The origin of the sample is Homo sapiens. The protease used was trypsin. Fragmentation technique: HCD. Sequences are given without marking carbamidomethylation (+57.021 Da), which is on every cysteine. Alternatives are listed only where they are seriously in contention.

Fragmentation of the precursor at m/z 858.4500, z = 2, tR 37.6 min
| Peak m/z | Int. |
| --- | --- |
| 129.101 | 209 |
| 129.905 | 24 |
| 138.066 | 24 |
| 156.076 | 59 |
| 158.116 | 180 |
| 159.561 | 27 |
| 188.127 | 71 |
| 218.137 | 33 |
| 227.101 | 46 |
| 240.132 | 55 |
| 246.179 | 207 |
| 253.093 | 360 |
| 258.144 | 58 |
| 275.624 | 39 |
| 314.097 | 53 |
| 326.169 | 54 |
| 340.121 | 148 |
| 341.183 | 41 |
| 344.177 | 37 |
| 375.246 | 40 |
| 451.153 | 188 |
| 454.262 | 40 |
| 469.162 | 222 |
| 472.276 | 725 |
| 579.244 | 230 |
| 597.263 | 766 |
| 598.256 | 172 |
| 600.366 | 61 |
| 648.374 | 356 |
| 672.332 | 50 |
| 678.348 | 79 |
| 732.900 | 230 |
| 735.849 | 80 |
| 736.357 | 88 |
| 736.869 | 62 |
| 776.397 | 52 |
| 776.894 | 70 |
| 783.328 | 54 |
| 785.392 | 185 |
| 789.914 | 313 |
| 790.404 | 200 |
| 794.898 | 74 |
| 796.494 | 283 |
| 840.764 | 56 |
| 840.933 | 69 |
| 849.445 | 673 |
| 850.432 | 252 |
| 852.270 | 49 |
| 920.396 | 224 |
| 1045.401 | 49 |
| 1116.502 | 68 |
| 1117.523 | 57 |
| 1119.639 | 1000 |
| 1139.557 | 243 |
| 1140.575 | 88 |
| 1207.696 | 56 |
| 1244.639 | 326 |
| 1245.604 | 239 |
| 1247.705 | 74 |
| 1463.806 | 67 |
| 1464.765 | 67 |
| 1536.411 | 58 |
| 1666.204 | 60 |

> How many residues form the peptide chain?
Number of residues: 15.

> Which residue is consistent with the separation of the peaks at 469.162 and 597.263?
Gap: 128.101 | Match: lysine (K) | Residue mass: 128.095

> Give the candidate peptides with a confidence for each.
HN[Deamidated]SEKPPEPVKPEVK [99%]

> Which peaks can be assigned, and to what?
129.101 → y1-H2O
227.101 → PE internal
240.132 → EK-H2O internal
246.179 → y2
253.093 → b2
258.144 → EK internal
326.169 → EPV internal
340.121 → b3
451.153 → b4-H2O
454.262 → y4-H2O
469.162 → b4
472.276 → y4
579.244 → b5-H2O
597.263 → b5
600.366 → y5
735.849 → b13++
736.357 → b13++ iso1
776.397 → b14-H2O++
776.894 → b14-NH3++
785.392 → b14++
789.914 → y14++
796.494 → y7
849.445 → precursor-H2O++
920.396 → b8
1119.639 → y10
1244.639 → b11
1247.705 → y11
1463.806 → y13

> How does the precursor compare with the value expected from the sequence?
The computed m/z is 858.4518; the error is therefore -2.1 ppm.

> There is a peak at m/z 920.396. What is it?
The ion at m/z 920.396 is b8, corresponding to the first 8 residues (HNSEKPPE), charge 1+.